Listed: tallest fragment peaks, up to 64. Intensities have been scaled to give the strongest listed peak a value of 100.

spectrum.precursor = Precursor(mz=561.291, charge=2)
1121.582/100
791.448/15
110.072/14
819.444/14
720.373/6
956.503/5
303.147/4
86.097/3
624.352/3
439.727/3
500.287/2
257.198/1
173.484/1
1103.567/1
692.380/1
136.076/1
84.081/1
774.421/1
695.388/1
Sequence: RLTEYGVHF (very strong, 99%)
PTMs: none
Molecular formula: C52H76N14O14
Calculated mass: 1120.5665 Da
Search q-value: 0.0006
Observed mass: 1120.567 Da
Fragment ions: 86.097: Imm-L/I; 110.072: Imm-H; 136.076: Imm-Y; 303.147: y2; 500.287: b4; 692.380: a6; 720.373: b6; 791.448: a7; 819.444: b7; 956.503: b8; 1121.582: parent

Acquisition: Derived from Homo sapiens. The sample: run type: fraction series; strain: SK-N-MC expressing HLA-A*02:01; material: cells; health: Ewing sarcoma; treatment: untreated; extract: HLA class I peptides (bb7.2 immunoprecipitation); fraction: 2. Take into account that no protease digestion was applied to these peptides. The spectra were recorded on Orbitrap Fusion.